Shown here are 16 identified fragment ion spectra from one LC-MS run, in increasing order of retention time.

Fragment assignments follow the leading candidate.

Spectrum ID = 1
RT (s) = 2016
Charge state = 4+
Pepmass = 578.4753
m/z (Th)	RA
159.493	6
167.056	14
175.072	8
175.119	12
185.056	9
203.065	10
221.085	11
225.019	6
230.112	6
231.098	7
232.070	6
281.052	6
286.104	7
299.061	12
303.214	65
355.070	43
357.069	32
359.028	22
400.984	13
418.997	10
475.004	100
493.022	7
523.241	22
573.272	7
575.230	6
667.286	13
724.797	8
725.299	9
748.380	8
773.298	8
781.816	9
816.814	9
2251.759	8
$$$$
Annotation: [(175.119, "y1 +R"), (303.214, "y2 +K"), (748.380, "y6"), (523.241, "y8^2 +C(+57.02)H"), (667.286, "y10^2 +C(+57.02)Q"), (724.797, "y11^2 +D"), (781.816, "y12^2 +N"), (203.065, "b2 +DS"), (773.298, "y12-NH3^2"), (816.814, "y13-NH3^2"), (185.056, "b2-H2O"), (286.104, "b3-H2O"), (175.072, "a2"), (725.299, "y11^2 M+1")]
Best hit: DSTQDDSNDC(+57.02)QC(+57.02)HGC(+57.02)IDKR
Estimated confidence: good
Mods: carbamidomethylation on C10, carbamidomethylation on C12 and carbamidomethylation on C15
Share of listed intensity explained: 38%
Backbone bonds with an ion: 8 of 18
Source protein: J domain-containing protein (TRIADDRAFT_56581, B3RYJ6)
Order taken from the database: D1-S2, T3-S7, C10-Q11, C12-H13, G14-D17

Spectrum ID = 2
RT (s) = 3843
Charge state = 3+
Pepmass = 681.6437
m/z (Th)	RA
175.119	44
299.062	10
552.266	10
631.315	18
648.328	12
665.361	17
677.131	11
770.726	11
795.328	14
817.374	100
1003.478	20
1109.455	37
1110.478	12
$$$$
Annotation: [(175.119, "y1 +R"), (631.315, "y5"), (817.374, "y7 +GE"), (1003.478, "y9 +SV"), (795.328, "b7"), (1109.455, "b11-H2O")]
Best hit: NHLNSNDSSASVGENINDR
Estimated confidence: good
Mods: none
Share of listed intensity explained: 74%
Backbone bonds with an ion: 5 of 18
Source protein: Ras-related GTP-binding protein C (TRIADDRAFT_61123, B3SA38)
Order taken from the database: N1-D7, S8-A10, S11-V12, G13-E14, N15-D18

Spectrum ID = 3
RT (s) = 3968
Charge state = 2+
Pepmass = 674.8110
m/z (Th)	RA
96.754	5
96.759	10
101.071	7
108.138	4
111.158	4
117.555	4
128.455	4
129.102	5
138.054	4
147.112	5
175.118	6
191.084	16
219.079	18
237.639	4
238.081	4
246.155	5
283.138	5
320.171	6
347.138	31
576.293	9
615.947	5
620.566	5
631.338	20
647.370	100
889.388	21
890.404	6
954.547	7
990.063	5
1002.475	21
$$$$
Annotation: [(175.118, "y1 +R"), (246.155, "y2 +A"), (889.388, "y8"), (1002.475, "y9 +I"), (219.079, "b2 +M(+15.99)A"), (347.138, "b3 +Q"), (283.138, "b3-CH4SO"), (191.084, "a2"), (101.071, "imm. Q")]
Best hit: M(+15.99)AQIEDEGNVAR
Estimated confidence: good
Mods: oxidation on M1
Share of listed intensity explained: 38%
Backbone bonds with an ion: 5 of 11
Source protein: Band 7 domain-containing protein (TRIADDRAFT_38143, B3S634)
Order taken from the database: M1-A2, E5-V10

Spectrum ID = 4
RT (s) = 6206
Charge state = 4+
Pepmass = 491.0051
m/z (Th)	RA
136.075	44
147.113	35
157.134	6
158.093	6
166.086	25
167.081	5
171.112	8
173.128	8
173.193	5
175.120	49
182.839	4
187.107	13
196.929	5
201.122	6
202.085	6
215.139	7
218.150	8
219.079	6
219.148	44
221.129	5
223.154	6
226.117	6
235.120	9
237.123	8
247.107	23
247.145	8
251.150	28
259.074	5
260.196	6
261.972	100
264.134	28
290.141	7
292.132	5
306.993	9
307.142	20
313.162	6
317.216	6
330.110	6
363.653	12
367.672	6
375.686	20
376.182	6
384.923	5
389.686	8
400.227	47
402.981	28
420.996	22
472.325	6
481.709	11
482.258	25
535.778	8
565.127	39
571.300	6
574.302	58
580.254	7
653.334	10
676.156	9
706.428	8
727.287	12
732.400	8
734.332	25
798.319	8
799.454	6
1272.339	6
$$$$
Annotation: [(147.113, "y1 +K"), (218.150, "y2 +A"), (317.216, "y3 +V"), (799.454, "y7"), (400.227, "y7^2"), (535.778, "y10^2 +GVD"), (389.686, "b6^2"), (201.122, "y2-NH3")]
Best hit: FNHHEILGVDPNRDVAK
Estimated confidence: good
Mods: none
Share of listed intensity explained: 13%
Backbone bonds with an ion: 6 of 16
Source protein: Uncharacterized protein (TRIADDRAFT_63461, B3RIV0)
Order taken from the database: F1-I6, G8-D10, P11-D14

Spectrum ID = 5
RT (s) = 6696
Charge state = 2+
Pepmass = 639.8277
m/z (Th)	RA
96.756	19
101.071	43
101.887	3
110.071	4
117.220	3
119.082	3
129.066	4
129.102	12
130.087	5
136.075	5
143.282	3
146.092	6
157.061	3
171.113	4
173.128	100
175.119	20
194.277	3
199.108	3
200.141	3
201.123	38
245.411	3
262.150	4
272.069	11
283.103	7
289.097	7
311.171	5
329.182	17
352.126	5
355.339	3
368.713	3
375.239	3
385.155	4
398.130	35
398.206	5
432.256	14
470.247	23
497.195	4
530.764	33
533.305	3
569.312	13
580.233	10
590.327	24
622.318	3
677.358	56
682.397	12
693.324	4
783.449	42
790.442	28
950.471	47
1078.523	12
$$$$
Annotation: [(175.119, "y1 +R"), (375.239, "y3 +SI"), (432.256, "y4 +G"), (533.305, "y5 +T"), (590.327, "y6 +G"), (677.358, "y7 +S"), (790.442, "y8 +L"), (950.471, "y9 +C(+57.02)"), (1078.523, "y10 +Q"), (201.123, "b2 +SI"), (329.182, "b3 +Q"), (530.764, "y10-H2O^2"), (311.171, "b3-H2O"), (173.128, "a2"), (289.097, "int QC(+57.02)"), (101.071, "imm. Q")]
Best hit: SIQC(+57.02)LSGTGSIR
Estimated confidence: firm
Mods: carbamidomethylation on C4
Share of listed intensity explained: 62%
Backbone bonds with an ion: 9 of 11
Source protein: Aspartate aminotransferase (TRIADDRAFT_51058, B3SB31)
Order taken from the database: S1-I2, S10-I11

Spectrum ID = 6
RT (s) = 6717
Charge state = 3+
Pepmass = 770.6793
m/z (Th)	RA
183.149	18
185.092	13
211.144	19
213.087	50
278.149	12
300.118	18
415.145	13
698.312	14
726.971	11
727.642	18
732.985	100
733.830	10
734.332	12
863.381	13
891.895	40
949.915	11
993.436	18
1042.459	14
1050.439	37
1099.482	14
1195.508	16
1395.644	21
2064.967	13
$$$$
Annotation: [(278.149, "y2 +MK"), (1195.508, "y9"), (1395.644, "y11 +SI"), (698.312, "y11^2"), (733.830, "y12^2 +A"), (863.381, "y15^2 +STA"), (891.895, "y16^2 +G"), (1050.439, "y19^2 +DSD"), (732.985, "y20^3 +P"), (211.144, "b2 +LP"), (183.149, "a2"), (300.118, "int PDS"), (415.145, "int PDSD"), (734.332, "y12^2 M+1")]
Best hit: LPDSDGSTAASIEQDKQEC(+57.02)MK
Estimated confidence: good
Mods: carbamidomethylation on C19
Share of listed intensity explained: 68%
Backbone bonds with an ion: 8 of 20
Source protein: Calponin-homology (CH) domain-containing protein (TRIADDRAFT_58054, B3S2K1)
Order taken from the database: D3-D5, S7-A9, S11-I12, E13-C19, M20-K21

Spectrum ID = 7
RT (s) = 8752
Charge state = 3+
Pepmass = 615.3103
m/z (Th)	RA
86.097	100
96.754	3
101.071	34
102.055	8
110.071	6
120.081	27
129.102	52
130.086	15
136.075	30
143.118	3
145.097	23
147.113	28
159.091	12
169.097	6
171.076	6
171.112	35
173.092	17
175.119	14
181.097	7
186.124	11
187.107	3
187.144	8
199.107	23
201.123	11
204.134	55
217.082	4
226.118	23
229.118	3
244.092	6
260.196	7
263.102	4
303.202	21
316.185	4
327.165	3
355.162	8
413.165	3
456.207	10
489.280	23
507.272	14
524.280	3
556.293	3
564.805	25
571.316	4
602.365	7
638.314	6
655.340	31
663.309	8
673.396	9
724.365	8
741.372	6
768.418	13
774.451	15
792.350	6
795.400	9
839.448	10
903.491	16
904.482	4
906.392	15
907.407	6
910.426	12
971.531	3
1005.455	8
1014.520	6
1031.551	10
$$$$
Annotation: [(147.113, "y1 +K"), (260.196, "y2 +L"), (663.309, "y5 +NC(+57.02)E"), (792.350, "y6 +E"), (906.392, "y7 +N"), (1005.455, "y8 +V"), (229.118, "b2 +DL"), (655.340, "b6"), (768.418, "b7 +I"), (839.448, "b8 +A"), (129.102, "y1-H2O"), (130.086, "y1-NH3"), (638.314, "b6-NH3"), (201.123, "a2"), (86.097, "imm. L/I"), (102.055, "imm. E")]
Best hit: DLKPSNIAVNENC(+57.02)ELK
Estimated confidence: firm
Mods: carbamidomethylation on C13
Share of listed intensity explained: 35%
Backbone bonds with an ion: 9 of 15
Source protein: mitogen-activated protein kinase (TRIADDRAFT_50163, B3RUV0)
Order taken from the database: D1-L2, K3-N6, N12-E14

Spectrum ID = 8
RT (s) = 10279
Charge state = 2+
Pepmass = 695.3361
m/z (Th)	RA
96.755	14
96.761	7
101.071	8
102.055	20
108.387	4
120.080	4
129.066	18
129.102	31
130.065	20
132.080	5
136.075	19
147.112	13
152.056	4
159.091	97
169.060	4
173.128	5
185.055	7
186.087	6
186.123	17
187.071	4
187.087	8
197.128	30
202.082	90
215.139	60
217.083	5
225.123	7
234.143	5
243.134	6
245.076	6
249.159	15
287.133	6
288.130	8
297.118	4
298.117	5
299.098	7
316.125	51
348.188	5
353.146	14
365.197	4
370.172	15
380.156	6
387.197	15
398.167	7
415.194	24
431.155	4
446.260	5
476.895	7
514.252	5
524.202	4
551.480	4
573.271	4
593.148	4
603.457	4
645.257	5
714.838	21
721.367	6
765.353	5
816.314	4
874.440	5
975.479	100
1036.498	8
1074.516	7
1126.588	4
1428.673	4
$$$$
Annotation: [(147.112, "y1 +K"), (446.260, "y4 +DAL"), (975.479, "y9"), (202.082, "b2 +SN"), (316.125, "b3 +N"), (415.194, "b4 +V"), (129.102, "y1-H2O"), (387.197, "y7-H2O^2"), (185.055, "b2-NH3"), (298.117, "b3-H2O"), (299.098, "b3-NH3"), (398.167, "b4-NH3"), (288.130, "a3"), (431.155, "int PSMD"), (645.257, "int PSMDVD")]
Best hit: SNNVPSMDVDALK
Estimated confidence: good
Mods: none
Share of listed intensity explained: 41%
Backbone bonds with an ion: 5 of 12
Source protein: Large ribosomal subunit protein uL1 (TRIADDRAFT_63100, B3RRK5)
Order taken from the database: S1-N2, P5-V9, D10-L12
Likely interfering peptide: EIEGQTPADAEAHFLENSK (3+), giving y2 234.143, b2 243.134, y3 348.188, y7 874.440, y9 1074.516, y13 1428.673

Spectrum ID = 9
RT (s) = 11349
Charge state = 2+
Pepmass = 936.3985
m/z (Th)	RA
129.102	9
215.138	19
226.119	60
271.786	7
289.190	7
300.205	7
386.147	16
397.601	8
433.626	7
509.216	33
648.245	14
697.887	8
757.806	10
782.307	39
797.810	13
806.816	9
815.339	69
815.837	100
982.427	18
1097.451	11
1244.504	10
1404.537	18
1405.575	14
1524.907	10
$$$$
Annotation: [(509.216, "y4"), (782.307, "y7 +GTD"), (982.427, "y9 +SL"), (1097.451, "y10 +D"), (1244.504, "y11 +F"), (1404.537, "y12 +C(+57.02)"), (815.339, "y14^2 +PQ"), (757.806, "y13-H2O^2"), (806.816, "y14-NH3^2"), (215.138, "a2"), (226.119, "int PQ"), (386.147, "int PQC(+57.02)"), (648.245, "int PQC(+57.02)FD"), (815.837, "y14^2 M+1")]
Best hit: EIPQC(+57.02)FDSLGTDSSC(+57.02)R
Estimated confidence: good
Mods: carbamidomethylation on C5 and carbamidomethylation on C15
Share of listed intensity explained: 82%
Backbone bonds with an ion: 7 of 15
Order taken from the database: E1-I2, P3-Q4, S8-L9, G10-D12, S13-R16

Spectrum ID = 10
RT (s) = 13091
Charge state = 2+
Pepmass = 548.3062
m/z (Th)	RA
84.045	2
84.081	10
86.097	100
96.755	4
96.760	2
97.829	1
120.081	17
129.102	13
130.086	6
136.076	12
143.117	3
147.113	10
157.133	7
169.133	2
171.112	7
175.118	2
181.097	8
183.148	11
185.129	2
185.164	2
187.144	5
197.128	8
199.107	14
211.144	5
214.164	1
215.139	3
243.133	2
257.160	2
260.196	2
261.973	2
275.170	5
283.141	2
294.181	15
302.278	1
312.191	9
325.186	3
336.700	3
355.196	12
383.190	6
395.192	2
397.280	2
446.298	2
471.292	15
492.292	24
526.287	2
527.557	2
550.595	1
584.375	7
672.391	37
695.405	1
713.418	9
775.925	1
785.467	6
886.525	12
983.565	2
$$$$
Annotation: [(147.113, "y1 +K"), (275.170, "y2 +Q"), (471.292, "y4 +PV"), (584.375, "y5 +L"), (713.418, "y6 +E"), (383.190, "b4"), (129.102, "y1-H2O"), (130.086, "y1-NH3"), (257.160, "y2-H2O"), (695.405, "y6-H2O"), (84.045, "a1"), (355.196, "a4"), (325.186, "int PVQ"), (84.081, "imm. K-NH3"), (86.097, "imm. L/I")]
Best hit: (-17.03)-QSAIELPVQK
Estimated confidence: firm
Mods: cyclisation to pyroglutamate on the N-terminus
Share of listed intensity explained: 45%
Backbone bonds with an ion: 5 of 9
Source protein: K Homology domain-containing protein (TRIADDRAFT_26766, B3S083)
Order taken from the database: Q1-I4, P7-V8
Likely interfering peptide: LPTLPESVLK (2+), giving b2 211.144, y2 260.196, b3 312.191, y4 446.298, y6 672.391, y8 886.525

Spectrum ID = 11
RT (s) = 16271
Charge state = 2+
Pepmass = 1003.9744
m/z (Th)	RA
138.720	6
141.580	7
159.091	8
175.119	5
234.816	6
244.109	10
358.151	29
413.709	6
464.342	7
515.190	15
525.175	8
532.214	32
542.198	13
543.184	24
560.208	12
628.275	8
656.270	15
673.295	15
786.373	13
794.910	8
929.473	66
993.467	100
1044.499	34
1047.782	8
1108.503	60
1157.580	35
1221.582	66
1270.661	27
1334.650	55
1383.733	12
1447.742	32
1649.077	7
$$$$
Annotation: [(175.119, "y1 +R"), (993.467, "y9"), (1108.503, "y10 +D"), (1221.582, "y11 +I"), (1334.650, "y12 +I"), (1447.742, "y13 +I"), (560.208, "b5"), (673.295, "b6 +I"), (786.373, "b7 +I"), (929.473, "y9-CH4SO"), (1044.499, "y10-CH4SO"), (1157.580, "y11-CH4SO"), (1270.661, "y12-CH4SO"), (542.198, "b5-H2O"), (543.184, "b5-NH3"), (656.270, "b6-NH3"), (532.214, "a5"), (244.109, "int GW"), (358.151, "int NGW"), (159.091, "imm. W")]
Best hit: SDNGWIIIDPM(+15.99)TATETAR
Estimated confidence: good
Mods: oxidation on M11
Share of listed intensity explained: 87%
Backbone bonds with an ion: 6 of 17
Source protein: Metallo-beta-lactamase domain-containing protein (TRIADDRAFT_37642, B3RTI2)
Order taken from the database: S1-W5, P10-A17

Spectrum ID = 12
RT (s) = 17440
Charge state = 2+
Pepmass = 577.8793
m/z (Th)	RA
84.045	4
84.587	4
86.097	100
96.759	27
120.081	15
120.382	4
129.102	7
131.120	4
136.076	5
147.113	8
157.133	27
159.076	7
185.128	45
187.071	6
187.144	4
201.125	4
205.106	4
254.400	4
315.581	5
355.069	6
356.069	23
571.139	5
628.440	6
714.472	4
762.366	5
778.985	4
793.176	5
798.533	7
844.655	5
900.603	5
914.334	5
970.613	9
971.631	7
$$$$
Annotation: [(147.113, "y1 +K"), (628.440, "y6"), (798.533, "y8 +GI"), (970.613, "y10 +AT"), (185.128, "b2 +LA"), (129.102, "y1-H2O"), (157.133, "a2"), (159.076, "int TG"), (86.097, "imm. L/I")]
Best hit: LAATGIAAILLK
Estimated confidence: good
Mods: none
Share of listed intensity explained: 57%
Backbone bonds with an ion: 4 of 11
Source protein: Phosphotransferase (TRIADDRAFT_50939, B3S8Y6)
Order taken from the database: L1-A2, A3-T4, G5-I6, A7-L11

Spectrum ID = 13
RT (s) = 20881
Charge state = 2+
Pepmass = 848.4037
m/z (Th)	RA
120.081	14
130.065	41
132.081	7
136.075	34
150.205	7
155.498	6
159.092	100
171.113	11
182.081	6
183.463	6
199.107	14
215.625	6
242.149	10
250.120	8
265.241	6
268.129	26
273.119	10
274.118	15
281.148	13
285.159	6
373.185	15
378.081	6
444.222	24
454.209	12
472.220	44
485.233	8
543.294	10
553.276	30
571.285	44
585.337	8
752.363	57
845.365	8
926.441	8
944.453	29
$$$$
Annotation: [(182.081, "y1 +Y"), (281.148, "y2 +V"), (752.363, "y6"), (242.149, "b2 +LQ"), (485.233, "b4 +NE"), (845.365, "b7 +SSW"), (944.453, "b8 +V"), (926.441, "b8-H2O"), (171.113, "int PT-CO"), (199.107, "int PT"), (274.118, "int SW"), (373.185, "int SWV"), (472.220, "int PTSW"), (571.285, "int PTSWV"), (136.075, "imm. Y"), (159.092, "imm. W")]
Best hit: LQNESSWVPTSWVY
Estimated confidence: good
Mods: none
Share of listed intensity explained: 64%
Backbone bonds with an ion: 6 of 13
Source protein: MAGUK p55 subfamily member 2 (TRIADDRAFT_63748, B3RRY4)
Order taken from the database: L1-Q2, N3-E4, S5-W7, P9-W12

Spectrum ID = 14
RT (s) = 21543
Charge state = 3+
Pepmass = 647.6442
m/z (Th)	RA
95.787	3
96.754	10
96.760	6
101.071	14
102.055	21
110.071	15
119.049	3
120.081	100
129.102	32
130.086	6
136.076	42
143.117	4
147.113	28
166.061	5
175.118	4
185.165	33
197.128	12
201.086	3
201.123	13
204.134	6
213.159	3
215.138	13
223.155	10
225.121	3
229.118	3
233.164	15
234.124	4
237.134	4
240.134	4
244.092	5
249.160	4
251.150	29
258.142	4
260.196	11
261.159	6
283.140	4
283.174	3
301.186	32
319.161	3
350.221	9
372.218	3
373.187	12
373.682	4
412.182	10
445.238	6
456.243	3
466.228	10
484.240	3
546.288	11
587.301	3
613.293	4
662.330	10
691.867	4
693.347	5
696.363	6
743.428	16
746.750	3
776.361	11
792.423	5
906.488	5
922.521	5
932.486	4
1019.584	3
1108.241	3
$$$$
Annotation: [(147.113, "y1 +K"), (319.161, "y3 +GD"), (466.228, "y4 +F"), (613.293, "y5 +F"), (776.361, "y6 +Y"), (251.150, "b2 +HI"), (662.330, "b6"), (129.102, "y1-H2O"), (130.086, "y1-NH3"), (258.142, "b5-H2O^2"), (223.155, "a2"), (244.092, "int NE"), (283.140, "int PAN"), (412.182, "int PANE"), (101.071, "imm. Q"), (102.055, "imm. E"), (110.071, "imm. H"), (120.081, "imm. F"), (136.076, "imm. Y")]
Best hit: HIPANEFDQIYFFGDK
Estimated confidence: good
Mods: none
Share of listed intensity explained: 53%
Backbone bonds with an ion: 7 of 15
Source protein: Phosphomannomutase (TRIADDRAFT_52968, B3RMY2)
Order taken from the database: H1-I2, P3-E6, F7-I10, G14-D15

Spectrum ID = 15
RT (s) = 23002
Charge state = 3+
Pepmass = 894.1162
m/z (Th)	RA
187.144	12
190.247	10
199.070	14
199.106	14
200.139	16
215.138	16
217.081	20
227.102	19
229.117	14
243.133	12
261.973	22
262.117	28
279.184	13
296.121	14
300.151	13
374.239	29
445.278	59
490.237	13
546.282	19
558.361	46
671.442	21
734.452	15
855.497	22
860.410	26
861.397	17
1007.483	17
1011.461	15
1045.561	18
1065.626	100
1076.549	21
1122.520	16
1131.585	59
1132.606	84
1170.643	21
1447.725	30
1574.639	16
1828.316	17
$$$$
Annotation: [(374.239, "y3 +NLK"), (445.278, "y4 +A"), (558.361, "y5 +L"), (671.442, "y6 +L"), (1131.585, "y10"), (860.410, "b8"), (1007.483, "b9 +F"), (199.106, "b2-NH3"), (300.151, "b3-NH3")]
Best hit: KSTDTNNVFNIDSLSDEELLANLK
Estimated confidence: good
Mods: none
Share of listed intensity explained: 31%
Backbone bonds with an ion: 7 of 23
Source protein: LEM-like domain-containing protein (TRIADDRAFT_52400, B3RIA0)
Order taken from the database: K1-V8, N10-L14, S15-E18, N22-K24

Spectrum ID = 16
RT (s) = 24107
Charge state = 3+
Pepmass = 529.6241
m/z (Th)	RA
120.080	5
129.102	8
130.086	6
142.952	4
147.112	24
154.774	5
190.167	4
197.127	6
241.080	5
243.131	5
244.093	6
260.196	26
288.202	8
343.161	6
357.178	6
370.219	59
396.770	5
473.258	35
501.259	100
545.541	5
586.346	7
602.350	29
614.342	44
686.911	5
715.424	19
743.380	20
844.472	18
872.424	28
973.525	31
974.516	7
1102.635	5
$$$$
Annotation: [(147.112, "y1 +K"), (260.196, "y2 +L"), (602.350, "y5 +ENV"), (715.424, "y6 +L"), (844.472, "y7 +E"), (973.525, "y8 +E"), (370.219, "b3 +RVN"), (501.259, "b4 +M"), (614.342, "b5 +I"), (743.380, "b6 +E"), (872.424, "b7 +E"), (129.102, "y1-H2O"), (130.086, "y1-NH3"), (120.080, "b2-NH3^2"), (586.346, "a5"), (243.131, "int IE"), (244.093, "int EN"), (343.161, "int ENV"), (357.178, "int LEN")]
Best hit: RVNMIEELENVLK
Estimated confidence: firm
Mods: none
Share of listed intensity explained: 83%
Backbone bonds with an ion: 8 of 12
Source protein: Lysine--tRNA ligase (TRIADDRAFT_50208, B3RVL3)
Order taken from the database: R1-N3, E9-V11

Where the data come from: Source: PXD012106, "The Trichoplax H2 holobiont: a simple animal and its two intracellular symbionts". In terms of species, the sample is from Trichoplax sp. H2. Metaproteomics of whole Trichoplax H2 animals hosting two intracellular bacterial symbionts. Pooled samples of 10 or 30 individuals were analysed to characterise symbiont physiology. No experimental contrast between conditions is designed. Recorded for this sample: material: whole animals. Protein digestion was performed with trypsin. Instrument: Q Exactive (fragmentation by HCD).